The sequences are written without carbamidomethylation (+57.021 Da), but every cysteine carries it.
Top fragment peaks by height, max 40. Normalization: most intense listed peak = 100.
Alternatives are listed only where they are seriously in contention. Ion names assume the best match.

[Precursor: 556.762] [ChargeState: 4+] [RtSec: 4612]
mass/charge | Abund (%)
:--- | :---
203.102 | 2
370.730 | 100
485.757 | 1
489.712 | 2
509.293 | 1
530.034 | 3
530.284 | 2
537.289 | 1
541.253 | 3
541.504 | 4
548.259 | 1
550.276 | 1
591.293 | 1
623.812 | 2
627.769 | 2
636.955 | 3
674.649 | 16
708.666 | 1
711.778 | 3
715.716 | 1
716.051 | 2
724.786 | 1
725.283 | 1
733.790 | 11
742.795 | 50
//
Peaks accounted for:
370.73: y7++
485.76: y9++
550.28: y10++
623.81: y11++
636.96: y16+++
674.65: y17+++
203.10: b2
489.71: b8++
627.77: b10++
742.80: b12++
733.79: b12-H2O++
Ranked matches:
1. TTLDRM[+15.9949]EDFEDDPRALGAR [90%]
Formula: C91H146N28O35S
Intensity explained: 87%
Bond coverage: 6 of 18
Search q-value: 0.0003
Measured neutral mass: 2223.019 Da

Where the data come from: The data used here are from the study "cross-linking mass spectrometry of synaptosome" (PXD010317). The sample was obtained from Mus musculus. The protease used was trypsin. Precursors were fragmented using CID; instrument: LTQ Orbitrap Elite.